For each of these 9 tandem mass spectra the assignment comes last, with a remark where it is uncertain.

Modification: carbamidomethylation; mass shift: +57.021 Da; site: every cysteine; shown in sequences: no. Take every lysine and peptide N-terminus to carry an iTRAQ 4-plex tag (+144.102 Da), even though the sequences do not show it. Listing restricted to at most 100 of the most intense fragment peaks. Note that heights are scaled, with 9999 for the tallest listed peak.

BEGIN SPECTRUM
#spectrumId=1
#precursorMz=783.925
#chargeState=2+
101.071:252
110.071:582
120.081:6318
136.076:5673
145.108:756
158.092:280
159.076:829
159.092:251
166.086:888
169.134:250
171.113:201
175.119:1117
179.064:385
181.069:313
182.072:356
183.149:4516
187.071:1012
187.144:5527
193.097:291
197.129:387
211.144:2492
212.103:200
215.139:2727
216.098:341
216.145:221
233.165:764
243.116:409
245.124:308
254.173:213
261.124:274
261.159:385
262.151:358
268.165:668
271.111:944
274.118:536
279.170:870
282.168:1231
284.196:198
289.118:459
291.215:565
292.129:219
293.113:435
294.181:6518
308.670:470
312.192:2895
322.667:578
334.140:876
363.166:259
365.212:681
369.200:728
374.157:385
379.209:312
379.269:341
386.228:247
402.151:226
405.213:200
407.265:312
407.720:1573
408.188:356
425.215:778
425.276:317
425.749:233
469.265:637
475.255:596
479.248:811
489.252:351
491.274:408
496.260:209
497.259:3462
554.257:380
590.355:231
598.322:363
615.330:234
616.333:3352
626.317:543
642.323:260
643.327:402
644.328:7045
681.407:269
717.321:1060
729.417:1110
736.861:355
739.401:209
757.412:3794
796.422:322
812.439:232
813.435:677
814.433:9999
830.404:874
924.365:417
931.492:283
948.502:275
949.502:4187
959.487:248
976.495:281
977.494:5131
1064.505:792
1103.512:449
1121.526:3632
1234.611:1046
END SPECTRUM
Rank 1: HSQFIGYPITLF
Match probability: 99%
PTMs: only the fixed ones; Chemical formula: C74[13C]3H111N16[15N]O18; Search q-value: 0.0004; Measured neutral mass: 1565.835 Da; Cleavage: one end was not made by the enzyme; Order not shown by the fragments: P8-T10
Identified fragments: 101.071 (imm Q) | 110.071 (imm H) | 120.081 (imm F) | 136.076 (imm Y) | 145.108 (tag ion) | 166.086 (y1) | 171.113 (int IG) | 183.149 (int PI-CO) | 187.144 (int IT-CO) | 197.129 (int IT-H2O) | 211.144 (int PI) | 215.139 (int IT) | 216.098 (int SQ) | 216.145 (int IT+i) | 254.173 (a1) | 261.124 (int YP) | 261.159 (y2-H2O) | 279.170 (y2) | 282.168 (b1) | 294.181 (int PIT-H2O) | 312.192 (int PIT) | 363.166 (int SQF) | 369.200 (b2) | 407.720 (b6(2+)) | 425.276 (int PITL) | 469.265 (a3) | 475.255 (int YPIT) | 479.248 (b3-H2O) | 489.252 (b7(2+)) | 497.259 (b3) | 590.355 (y5) | 616.333 (a4) | 626.317 (b4-H2O) | 644.328 (b4) | 729.417 (a5) | 739.401 (b5-H2O) | 757.412 (b5) | 796.422 (b6-H2O) | 814.433 (b6) | 949.502 (a7) | 959.487 (b7-H2O) | 977.494 (b7)

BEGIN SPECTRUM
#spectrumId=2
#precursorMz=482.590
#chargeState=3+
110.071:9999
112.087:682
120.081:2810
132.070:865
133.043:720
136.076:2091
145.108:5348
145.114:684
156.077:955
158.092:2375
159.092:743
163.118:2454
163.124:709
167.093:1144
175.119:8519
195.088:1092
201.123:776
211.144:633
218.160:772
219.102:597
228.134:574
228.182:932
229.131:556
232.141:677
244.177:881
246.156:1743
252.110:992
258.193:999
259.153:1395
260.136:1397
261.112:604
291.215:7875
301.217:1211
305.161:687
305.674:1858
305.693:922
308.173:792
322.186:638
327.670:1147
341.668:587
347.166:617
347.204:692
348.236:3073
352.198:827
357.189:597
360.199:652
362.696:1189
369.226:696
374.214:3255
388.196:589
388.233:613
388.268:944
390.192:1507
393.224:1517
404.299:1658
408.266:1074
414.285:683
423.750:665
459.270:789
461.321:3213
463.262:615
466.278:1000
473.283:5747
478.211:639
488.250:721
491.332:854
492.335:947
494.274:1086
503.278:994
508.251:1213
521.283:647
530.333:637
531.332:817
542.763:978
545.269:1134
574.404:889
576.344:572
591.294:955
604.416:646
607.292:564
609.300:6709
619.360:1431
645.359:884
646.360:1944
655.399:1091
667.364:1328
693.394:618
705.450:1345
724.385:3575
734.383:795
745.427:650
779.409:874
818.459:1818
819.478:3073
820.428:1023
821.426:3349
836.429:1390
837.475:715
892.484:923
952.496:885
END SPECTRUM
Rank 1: TTFDLGGHVQAR
Match probability: 99%
PTMs: only the fixed ones; Chemical formula: C60[13C]3H100N19[15N]O19; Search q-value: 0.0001; Measured neutral mass: 1444.748 Da; Cleavage: one end was not made by the enzyme; Order not shown by the fragments: Q10-A11
Identified fragments: 110.071 (imm H) | 112.087 (imm R-NH3) | 120.081 (imm F) | 145.108 (tag ion) | 158.092 (y1-NH3) | 175.119 (y1) | 218.160 (a1) | 228.134 (int LGG) | 229.131 (y2-NH3) | 246.156 (b1) | 252.110 (int GGH) | 305.674 (y5(2+)) | 347.204 (b2) | 357.189 (y3-NH3) | 362.696 (y7(2+)) | 374.214 (y3) | 466.278 (a3) | 473.283 (y4) | 494.274 (b3) | 591.294 (b4-H2O) | 609.300 (b4) | 667.364 (y6) | 724.385 (y7) | 779.409 (b6) | 836.429 (b7) | 837.475 (y8) | 952.496 (y9)

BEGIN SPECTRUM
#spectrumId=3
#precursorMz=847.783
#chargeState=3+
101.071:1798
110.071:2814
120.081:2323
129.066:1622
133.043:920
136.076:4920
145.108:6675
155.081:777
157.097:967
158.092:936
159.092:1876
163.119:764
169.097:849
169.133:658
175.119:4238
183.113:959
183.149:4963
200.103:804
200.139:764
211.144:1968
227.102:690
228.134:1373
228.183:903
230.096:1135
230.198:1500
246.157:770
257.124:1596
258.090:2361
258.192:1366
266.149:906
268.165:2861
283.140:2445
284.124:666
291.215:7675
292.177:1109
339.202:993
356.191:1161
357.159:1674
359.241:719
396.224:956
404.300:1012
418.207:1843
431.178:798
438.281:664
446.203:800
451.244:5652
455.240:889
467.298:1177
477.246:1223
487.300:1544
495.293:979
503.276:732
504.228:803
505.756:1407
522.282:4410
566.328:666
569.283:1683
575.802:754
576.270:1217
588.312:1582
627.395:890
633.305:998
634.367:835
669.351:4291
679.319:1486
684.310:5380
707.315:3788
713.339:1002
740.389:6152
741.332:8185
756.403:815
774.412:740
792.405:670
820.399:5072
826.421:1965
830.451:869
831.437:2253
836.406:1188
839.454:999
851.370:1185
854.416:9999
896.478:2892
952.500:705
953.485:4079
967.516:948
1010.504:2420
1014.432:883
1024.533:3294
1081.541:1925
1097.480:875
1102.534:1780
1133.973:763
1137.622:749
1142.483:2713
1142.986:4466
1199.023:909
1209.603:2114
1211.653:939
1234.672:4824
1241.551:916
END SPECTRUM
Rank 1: FYGGNGIVGAQVPLGAGVAFACK
Match probability: 90%
PTMs: only the fixed ones; Chemical formula: C111[13C]6H181N29[15N]2O30S; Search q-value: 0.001; Measured neutral mass: 2540.327 Da; Cleavage: one end was not made by the enzyme; Order not shown by the fragments: N5-V8, G9-V12
Identified fragments: 101.071 (imm Q) | 120.081 (imm F) | 133.043 (imm C(cam)) | 136.076 (imm Y) | 145.108 (tag ion) | 228.134 (int VGA) | 257.124 (int GAQ) | 268.165 (int PLG) | 291.215 (y1) | 292.177 (b1) | 339.202 (int PLGA) | 356.191 (int VGAQ) | 396.224 (int AQVP) | 451.244 (y2) | 455.240 (b2) | 495.293 (int PLGAGV) | 522.282 (y3) | 569.283 (b4) | 669.351 (y4) | 740.389 (y5) | 836.406 (b7-NH3) | 839.454 (y6) | 896.478 (y7) | 952.500 (b8) | 967.516 (y8) | 1024.533 (y9) | 1137.622 (y10) | 1234.672 (y11)

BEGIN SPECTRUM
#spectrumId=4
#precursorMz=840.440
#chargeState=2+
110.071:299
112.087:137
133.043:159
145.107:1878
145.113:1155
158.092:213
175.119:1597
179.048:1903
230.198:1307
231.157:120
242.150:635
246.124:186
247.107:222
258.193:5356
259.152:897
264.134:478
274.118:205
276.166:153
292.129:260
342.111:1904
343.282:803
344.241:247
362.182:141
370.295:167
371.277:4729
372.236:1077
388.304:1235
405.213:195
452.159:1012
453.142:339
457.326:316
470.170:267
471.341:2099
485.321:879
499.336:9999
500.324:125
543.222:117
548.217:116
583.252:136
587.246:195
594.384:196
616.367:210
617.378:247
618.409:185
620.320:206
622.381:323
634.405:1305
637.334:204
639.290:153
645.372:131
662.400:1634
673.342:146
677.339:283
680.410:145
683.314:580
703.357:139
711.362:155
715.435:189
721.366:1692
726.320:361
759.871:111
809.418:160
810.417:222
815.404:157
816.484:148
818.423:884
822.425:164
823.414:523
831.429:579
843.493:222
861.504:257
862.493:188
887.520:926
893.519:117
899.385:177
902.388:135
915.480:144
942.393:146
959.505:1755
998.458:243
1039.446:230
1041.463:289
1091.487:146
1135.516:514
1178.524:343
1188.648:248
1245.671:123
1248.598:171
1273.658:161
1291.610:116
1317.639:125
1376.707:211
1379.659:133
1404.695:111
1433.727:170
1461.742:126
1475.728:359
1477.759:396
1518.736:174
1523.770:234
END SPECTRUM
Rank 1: NLLHVTDTGVGMTR with a sodium ion in place of a proton (+21.982 Da); the site is not settled
Match probability: 90%
Measured neutral mass: 1678.865 Da
Identified fragments: 110.071 (imm H) | 112.087 (imm R-NH3) | 158.092 (y1-NH3) | 175.119 (y1) | 231.157 (a1) | 259.152 (b1) | 276.166 (y2) | 344.241 (a2) | 372.236 (b2) | 457.326 (a3) | 485.321 (b3) | 594.384 (a4) | 620.320 (y6) | 622.381 (b4) | 637.334 (b11(2+)) | 703.357 (y7-H2O) | 711.362 (y13(2+)) | 721.366 (y7) | 831.429 (prec-H2O(2+)) | 942.393 (y9-NH3) | 959.505 (b7) | 1041.463 (y10-NH3) | 1178.524 (y11-NH3) | 1245.671 (a11) | 1273.658 (b11) | 1291.610 (y12-NH3) | 1376.707 (a12) | 1404.695 (b12)

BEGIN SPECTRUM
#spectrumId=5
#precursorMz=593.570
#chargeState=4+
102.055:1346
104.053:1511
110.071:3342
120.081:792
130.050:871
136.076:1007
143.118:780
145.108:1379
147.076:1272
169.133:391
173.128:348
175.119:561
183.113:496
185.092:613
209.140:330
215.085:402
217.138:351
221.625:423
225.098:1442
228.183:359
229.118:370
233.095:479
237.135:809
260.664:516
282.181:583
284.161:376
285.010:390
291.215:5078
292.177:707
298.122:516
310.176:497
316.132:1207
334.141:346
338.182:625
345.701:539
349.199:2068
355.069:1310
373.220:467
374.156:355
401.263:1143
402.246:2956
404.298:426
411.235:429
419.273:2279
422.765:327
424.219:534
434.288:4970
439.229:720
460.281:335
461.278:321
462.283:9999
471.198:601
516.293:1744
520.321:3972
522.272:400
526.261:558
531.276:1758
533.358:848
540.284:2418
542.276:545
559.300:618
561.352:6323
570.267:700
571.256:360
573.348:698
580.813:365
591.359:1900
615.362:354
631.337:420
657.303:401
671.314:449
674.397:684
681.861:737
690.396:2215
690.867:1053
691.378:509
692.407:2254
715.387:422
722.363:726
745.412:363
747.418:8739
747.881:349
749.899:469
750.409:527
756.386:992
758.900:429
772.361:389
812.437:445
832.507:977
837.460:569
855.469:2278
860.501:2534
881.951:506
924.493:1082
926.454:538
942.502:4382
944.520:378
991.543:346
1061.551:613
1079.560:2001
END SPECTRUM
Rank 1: FGIVEGLMTTVHSYTATQK
Match probability: 99%
PTMs: only the fixed ones; Chemical formula: C101[13C]6H171N25[15N]2O31S; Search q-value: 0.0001; Measured neutral mass: 2370.251 Da; Cleavage: one end was not made by the enzyme; Order not shown by the fragments: T9-V11
Identified fragments: 102.055 (imm E) | 104.053 (imm M) | 110.071 (imm H) | 120.081 (imm F) | 136.076 (imm Y) | 145.108 (tag ion) | 209.140 (int VH-CO) | 215.085 (int MT-H2O) | 225.098 (int HS) | 229.118 (int VE) | 233.095 (int MT) | 237.135 (int VH) | 260.664 (y3(2+)) | 291.215 (y1) | 292.177 (b1) | 316.132 (int MTT-H2O) | 334.141 (int MTT) | 338.182 (int TVH) | 349.199 (b2) | 401.263 (y2-H2O) | 402.246 (y2-NH3) | 419.273 (y2) | 434.288 (a3) | 439.229 (int TTVH) | 462.283 (b3) | 520.321 (y3) | 531.276 (y8-H2O(2+)) | 533.358 (a4) | 540.284 (y8(2+)) | 561.352 (b4) | 573.348 (y4-H2O) | 580.813 (y9-H2O(2+)) | 591.359 (y4) | 631.337 (y10-H2O(2+)) | 674.397 (y5-H2O) | 681.861 (y11-H2O(2+)) | 690.396 (b5) | 690.867 (y11(2+)) | 692.407 (y5) | 715.387 (b12(2+)) | 747.418 (b6) | 749.899 (b13-H2O(2+)) | 756.386 (y12(2+)) | 758.900 (b13(2+)) | 832.507 (a7) | 837.460 (y6-H2O) | 855.469 (y6) | 860.501 (b7) | 881.951 (b15-H2O(2+)) | 924.493 (y7-H2O) | 942.502 (y7) | 991.543 (b8) | 1061.551 (y8-H2O) | 1079.560 (y8)

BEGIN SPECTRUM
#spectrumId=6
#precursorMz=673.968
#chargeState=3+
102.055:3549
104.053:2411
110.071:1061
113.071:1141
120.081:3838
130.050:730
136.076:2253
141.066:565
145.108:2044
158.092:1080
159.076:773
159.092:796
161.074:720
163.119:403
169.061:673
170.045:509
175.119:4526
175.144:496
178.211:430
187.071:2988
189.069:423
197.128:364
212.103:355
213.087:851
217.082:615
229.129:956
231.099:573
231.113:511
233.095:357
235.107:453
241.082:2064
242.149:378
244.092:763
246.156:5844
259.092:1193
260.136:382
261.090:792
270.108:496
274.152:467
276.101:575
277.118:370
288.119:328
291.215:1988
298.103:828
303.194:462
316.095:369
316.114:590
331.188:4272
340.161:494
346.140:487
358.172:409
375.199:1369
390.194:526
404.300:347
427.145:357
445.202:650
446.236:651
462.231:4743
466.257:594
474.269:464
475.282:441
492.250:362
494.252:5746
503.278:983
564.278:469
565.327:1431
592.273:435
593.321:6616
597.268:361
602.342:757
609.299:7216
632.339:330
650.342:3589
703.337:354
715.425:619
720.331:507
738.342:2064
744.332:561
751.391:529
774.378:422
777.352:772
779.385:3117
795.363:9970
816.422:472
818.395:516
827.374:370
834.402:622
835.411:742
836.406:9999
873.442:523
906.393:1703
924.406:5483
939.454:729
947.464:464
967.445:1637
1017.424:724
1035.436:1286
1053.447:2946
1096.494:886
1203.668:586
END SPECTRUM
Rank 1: WYVGEGMEEGEFSEAR
Match probability: 99%
PTMs: only the fixed ones; Chemical formula: C86[13C]3H126N21[15N]O30S; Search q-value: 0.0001; Measured neutral mass: 2018.882 Da; Cleavage: one end was not made by the enzyme; Order not shown by the fragments: none
Identified fragments: 102.055 (imm E) | 104.053 (imm M) | 120.081 (imm F) | 136.076 (imm Y) | 145.108 (tag ion) | 158.092 (y1-NH3) | 159.076 (int GE-CO) | 159.092 (imm W) | 161.074 (int GM-CO) | 169.061 (int GE-H2O) | 175.119 (y1) | 187.071 (int GE) | 189.069 (int GM) | 217.082 (int SE) | 229.129 (y2-NH3) | 231.099 (int EE-CO) | 233.095 (int ME-CO) | 235.107 (int FS) | 241.082 (int EE-H2O) | 244.092 (int GEG) | 246.156 (y2) | 259.092 (int EE) | 261.090 (int ME) | 270.108 (int SEA-H2O) | 277.118 (int EF) | 288.119 (int SEA) | 298.103 (int EEG-H2O) | 303.194 (a1) | 316.114 (int EEG) | 331.188 (b1) | 358.172 (y3-NH3) | 375.199 (y3) | 445.202 (y4-NH3) | 462.231 (y4) | 466.257 (a2) | 494.252 (b2) | 565.327 (a3) | 592.273 (y5-NH3) | 593.321 (b3) | 609.299 (y5) | 650.342 (b4) | 720.331 (y6-H2O) | 738.342 (y6) | 751.391 (a5) | 777.352 (y7-H2O) | 779.385 (b5) | 795.363 (y7) | 818.395 (b6-H2O) | 836.406 (b6) | 906.393 (y8-H2O) | 924.406 (y8) | 939.454 (a7) | 967.445 (b7) | 1035.436 (y9-H2O) | 1053.447 (y9) | 1096.494 (b8)

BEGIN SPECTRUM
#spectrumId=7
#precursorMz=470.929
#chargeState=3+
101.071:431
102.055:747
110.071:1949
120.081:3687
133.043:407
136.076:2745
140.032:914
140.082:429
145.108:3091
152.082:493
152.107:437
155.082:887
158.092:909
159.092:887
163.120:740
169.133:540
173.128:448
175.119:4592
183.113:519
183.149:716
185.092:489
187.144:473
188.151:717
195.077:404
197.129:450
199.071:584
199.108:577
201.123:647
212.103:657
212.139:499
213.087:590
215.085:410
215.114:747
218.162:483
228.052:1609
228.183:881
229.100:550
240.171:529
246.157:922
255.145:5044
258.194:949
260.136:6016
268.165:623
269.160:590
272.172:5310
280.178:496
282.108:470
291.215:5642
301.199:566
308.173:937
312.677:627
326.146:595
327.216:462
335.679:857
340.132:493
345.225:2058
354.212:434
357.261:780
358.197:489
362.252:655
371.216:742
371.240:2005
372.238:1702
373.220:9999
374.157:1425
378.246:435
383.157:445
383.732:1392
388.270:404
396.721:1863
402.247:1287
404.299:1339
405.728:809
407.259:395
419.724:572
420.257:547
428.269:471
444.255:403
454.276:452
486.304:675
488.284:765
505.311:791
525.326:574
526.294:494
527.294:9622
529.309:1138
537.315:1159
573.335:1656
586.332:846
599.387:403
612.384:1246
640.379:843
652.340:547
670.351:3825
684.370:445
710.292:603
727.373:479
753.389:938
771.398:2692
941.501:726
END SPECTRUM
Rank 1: DIPGLTD[Dehydrated]TTVPR
Match probability: 80%
Alternative assignments: DIPGLTDTT[Dehydrated]VPR, probability 10%
The fragments leave the site open.
Measured neutral mass: 1409.765 Da
Identified fragments (top candidate): 145.108 (tag ion) | 155.082 (int PG) | 158.092 (y1-NH3) | 169.133 (int VP-CO) | 173.128 (int TV-CO) | 175.119 (y1) | 183.113 (int TV-H2O) | 197.129 (int VP) | 199.071 (int TD[Dehydrated]) | 201.123 (int TV) | 255.145 (y2-NH3) | 260.136 (b1) | 268.165 (int IPG) | 272.172 (y2) | 335.679 (y6(2+)) | 345.225 (a2) | 354.212 (y3-NH3) | 371.240 (y3) | 373.220 (b2) | 454.276 (y4-H2O) | 527.294 (b4) | 573.335 (y5) | 612.384 (a5) | 640.379 (b5) | 652.340 (y6-H2O) | 670.351 (y6) | 753.389 (y7-H2O) | 771.398 (y7) | 941.501 (y9)

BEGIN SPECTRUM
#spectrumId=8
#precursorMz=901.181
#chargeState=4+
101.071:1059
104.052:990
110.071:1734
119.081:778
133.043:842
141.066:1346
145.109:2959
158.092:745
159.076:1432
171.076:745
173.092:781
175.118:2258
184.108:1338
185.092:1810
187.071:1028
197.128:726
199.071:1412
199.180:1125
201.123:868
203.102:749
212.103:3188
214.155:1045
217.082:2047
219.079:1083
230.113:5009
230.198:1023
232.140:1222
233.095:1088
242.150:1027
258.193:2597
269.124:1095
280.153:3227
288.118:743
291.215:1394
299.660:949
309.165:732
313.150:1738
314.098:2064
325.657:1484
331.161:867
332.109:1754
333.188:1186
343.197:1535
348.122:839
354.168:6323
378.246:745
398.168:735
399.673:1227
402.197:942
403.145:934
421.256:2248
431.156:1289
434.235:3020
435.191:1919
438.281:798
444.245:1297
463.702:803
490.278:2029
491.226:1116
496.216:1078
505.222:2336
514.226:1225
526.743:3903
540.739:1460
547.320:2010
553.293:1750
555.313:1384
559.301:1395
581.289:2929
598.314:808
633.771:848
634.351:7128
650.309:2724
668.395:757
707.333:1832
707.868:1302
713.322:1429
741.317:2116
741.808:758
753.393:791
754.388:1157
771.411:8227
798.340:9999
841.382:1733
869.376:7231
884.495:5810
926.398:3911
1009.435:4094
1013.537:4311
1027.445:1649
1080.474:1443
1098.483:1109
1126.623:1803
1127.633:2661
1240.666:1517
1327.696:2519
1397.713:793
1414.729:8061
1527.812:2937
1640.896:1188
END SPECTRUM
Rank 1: IYCCGAGTAADTDMTTQLISSNLELHSLTTGR
Match probability: 99%
PTMs: only the fixed ones; Chemical formula: C146[13C]3H245N42[15N]O54S3; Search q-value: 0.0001; Measured neutral mass: 3600.695 Da; Cleavage: one end was not made by the enzyme; Order not shown by the fragments: A10-Q17
Identified fragments: 101.071 (imm Q) | 104.052 (imm M) | 110.071 (imm H) | 133.043 (imm C(cam)) | 141.066 (int GT-H2O) | 145.109 (tag ion) | 158.092 (y1-NH3) | 159.076 (int GT) | 173.092 (int TA) | 175.118 (y1) | 185.092 (int TT-H2O) | 187.071 (int AD) | 199.071 (int DT-H2O) | 201.123 (int IS) | 203.102 (int TT) | 212.103 (int TQ-H2O) | 214.155 (int QL-CO) | 217.082 (int DT) | 230.113 (int TQ) | 230.198 (a1) | 232.140 (y2) | 233.095 (int MT) | 242.150 (int QL) | 258.193 (b1) | 288.118 (int ADT) | 309.165 (y6-NH3(2+)) | 313.150 (int TTQ-H2O) | 314.098 (int DTD-H2O) | 331.161 (int TTQ) | 332.109 (int DTD) | 333.188 (y3) | 343.197 (int TQL) | 348.122 (int TDM) | 402.197 (int ISSN) | 403.145 (int ADTD) | 421.256 (b2) | 434.235 (y4) | 444.245 (int TTQL) | 547.320 (y5) | 553.293 (a3) | 581.289 (b3) | 634.351 (y6) | 707.868 (y13(2+)) | 713.322 (a4) | 741.317 (b4) | 753.393 (y7-H2O) | 754.388 (y7-NH3) | 771.411 (y7) | 798.340 (b5) | 841.382 (a6) | 869.376 (b6) | 884.495 (y8) | 926.398 (b7) | 1009.435 (b8-H2O) | 1013.537 (y9) | 1027.445 (b8) | 1080.474 (b9-H2O) | 1098.483 (b9) | 1126.623 (y10) | 1240.666 (y11) | 1327.696 (y12) | 1397.713 (y13-NH3) | 1414.729 (y13) | 1527.812 (y14) | 1640.896 (y15)

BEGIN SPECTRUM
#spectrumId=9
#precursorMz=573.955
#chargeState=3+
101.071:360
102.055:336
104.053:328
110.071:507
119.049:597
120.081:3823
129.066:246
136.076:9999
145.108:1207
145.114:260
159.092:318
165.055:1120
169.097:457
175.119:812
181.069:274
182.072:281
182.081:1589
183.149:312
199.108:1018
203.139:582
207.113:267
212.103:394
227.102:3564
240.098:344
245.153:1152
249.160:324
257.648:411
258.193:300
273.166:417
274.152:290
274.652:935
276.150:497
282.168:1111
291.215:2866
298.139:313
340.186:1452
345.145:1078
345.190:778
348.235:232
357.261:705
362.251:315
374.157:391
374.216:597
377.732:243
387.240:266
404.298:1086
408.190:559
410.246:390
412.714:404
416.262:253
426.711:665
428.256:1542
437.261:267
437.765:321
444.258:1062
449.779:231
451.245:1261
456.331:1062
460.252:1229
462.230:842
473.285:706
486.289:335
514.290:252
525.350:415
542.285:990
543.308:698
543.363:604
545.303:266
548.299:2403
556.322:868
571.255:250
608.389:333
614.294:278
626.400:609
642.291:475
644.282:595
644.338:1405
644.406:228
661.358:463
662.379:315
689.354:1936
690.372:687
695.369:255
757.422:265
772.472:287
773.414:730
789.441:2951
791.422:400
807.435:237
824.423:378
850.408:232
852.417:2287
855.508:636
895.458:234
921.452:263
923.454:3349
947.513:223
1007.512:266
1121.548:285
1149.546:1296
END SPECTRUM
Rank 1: HPYFYAPELLYY
Match probability: 99%
PTMs: only the fixed ones; Chemical formula: C85[13C]3H114N15[15N]O20; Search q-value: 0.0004; Measured neutral mass: 1718.843 Da; Cleavage: one end was not made by the enzyme; Order not shown by the fragments: P2-Y3, P7-E8
Identified fragments: 102.055 (imm E) | 110.071 (imm H) | 120.081 (imm F) | 136.076 (imm Y) | 145.108 (tag ion) | 182.081 (y1) | 282.168 (b1) | 298.139 (int APE) | 340.186 (int PEL) | 345.145 (y2) | 408.190 (int PYF) | 426.711 (b5(2+)) | 462.230 (b6(2+)) | 514.290 (a3) | 542.285 (b3) | 571.255 (int PYFY) | 642.291 (int PYFYA) | 661.358 (a4) | 689.354 (b4) | 824.423 (a5) | 852.417 (b5) | 895.458 (a6) | 923.454 (b6) | 1121.548 (a8) | 1149.546 (b8)

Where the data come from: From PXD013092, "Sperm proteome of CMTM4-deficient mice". In terms of species, the sample is from Mus musculus. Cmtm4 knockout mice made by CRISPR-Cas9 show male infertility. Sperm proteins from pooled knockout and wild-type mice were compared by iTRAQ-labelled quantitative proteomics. Sample details: material: sperm; itraq mix: Cmtm4 knockout and wild type. Cleaved with trypsin. What were the spectra measured on? Q Exactive.